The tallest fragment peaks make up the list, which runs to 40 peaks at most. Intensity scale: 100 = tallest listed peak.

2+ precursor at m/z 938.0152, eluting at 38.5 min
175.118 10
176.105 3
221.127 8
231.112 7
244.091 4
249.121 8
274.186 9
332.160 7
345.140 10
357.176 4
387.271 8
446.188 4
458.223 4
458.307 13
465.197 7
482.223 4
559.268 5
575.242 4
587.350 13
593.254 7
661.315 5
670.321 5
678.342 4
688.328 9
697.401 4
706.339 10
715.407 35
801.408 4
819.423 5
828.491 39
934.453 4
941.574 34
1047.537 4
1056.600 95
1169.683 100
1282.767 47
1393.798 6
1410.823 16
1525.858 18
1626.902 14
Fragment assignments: y1 at 175.118 | a2 at 221.127 | b2-H2O at 231.112 | internal DQ at 244.091 | b2 at 249.121 | y2 at 274.186 | b3-H2O at 332.160 | internal TDQ at 345.140 | internal DQL at 357.176 | y3 at 387.271 | internal TTDQ at 446.188 | internal TDQL at 458.223 | y4 at 458.307 | b4 at 465.197 | b5-H2O at 575.242 | y5 at 587.350 | b5 at 593.254 | a6 at 678.342 | b6-H2O at 688.328 | y6-H2O at 697.401 | b6 at 706.339 | y6 at 715.407 | b7-H2O at 801.408 | b7 at 819.423 | y7 at 828.491 | b8 at 934.453 | y8 at 941.574 | b9 at 1047.537 | y9 at 1056.600 | y10 at 1169.683 | y11 at 1282.767 | y12-NH3 at 1393.798 | y12 at 1410.823 | y13 at 1525.858 | y14 at 1626.902
Peptide: FTTDQLLDLLQEAIVR
Estimated confidence: 99%
PTMs: none; Monoisotopic mass: 1874.0149 Da; Precursor error: +0.5 ppm; Protein: UBP1-associated protein 2C (UBA2C, Q9LKA4); Location: 41-56; Observed mass: 1874.016 Da; Stretches of unproven order: F1-T2

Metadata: The analysed material came from Arabidopsis thaliana. Proteolysis was carried out with trypsin.